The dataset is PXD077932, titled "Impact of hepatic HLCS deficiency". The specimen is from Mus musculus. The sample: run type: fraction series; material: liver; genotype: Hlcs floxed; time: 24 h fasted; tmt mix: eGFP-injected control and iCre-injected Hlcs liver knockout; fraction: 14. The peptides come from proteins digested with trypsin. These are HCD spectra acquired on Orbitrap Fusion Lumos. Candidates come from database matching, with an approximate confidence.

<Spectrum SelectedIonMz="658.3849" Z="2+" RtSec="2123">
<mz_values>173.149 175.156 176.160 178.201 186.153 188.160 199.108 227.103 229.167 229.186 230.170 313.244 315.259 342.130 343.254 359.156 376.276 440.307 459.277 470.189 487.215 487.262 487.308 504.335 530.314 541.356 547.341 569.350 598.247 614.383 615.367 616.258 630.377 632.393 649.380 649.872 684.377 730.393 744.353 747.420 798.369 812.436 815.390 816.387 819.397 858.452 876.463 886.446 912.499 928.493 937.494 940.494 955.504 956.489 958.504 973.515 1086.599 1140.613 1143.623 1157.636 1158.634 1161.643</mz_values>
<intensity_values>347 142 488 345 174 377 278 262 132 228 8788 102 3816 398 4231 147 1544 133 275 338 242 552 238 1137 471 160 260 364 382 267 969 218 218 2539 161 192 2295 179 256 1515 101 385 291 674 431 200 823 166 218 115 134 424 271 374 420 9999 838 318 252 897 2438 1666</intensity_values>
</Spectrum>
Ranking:
1. [TMT6plex]-LPEDQQK[TMT6plex] (99%)
Elemental formula: C52[13C]8H100N12[15N]2O18
Monoisotopic mass: 1314.7549 Da
Backbone bonds with an ion: 6 of 6
From protein: UDP-glucuronosyltransferase 3A1 (Ugt3a1, Q3UP75)
Species: Mus musculus
Observed mass: 1314.755 Da
What each peak is:
973.515  y6
230.170  cleaved tag
343.254  b1
315.259  a1
632.393  y3
684.377  b4
376.276  y1
747.420  y4
504.335  y2
615.367  y3-NH3
876.463  y5
487.262  y6 2+
940.494  b6
342.130  internal PED
812.436  b5
598.247  internal PEDQQ
956.489  y6-NH3
569.350  b3
470.189  internal PEDQ
199.108  internal PE-CO
955.504  y6-H2O
614.383  y3-H2O
227.103  internal PE
487.308  y2-NH3
912.499  a6
858.452  y5-H2O
649.872  prec-NH3 2+
730.393  y4-NH3
649.380  prec-H2O 2+
541.356  a3
440.307  b2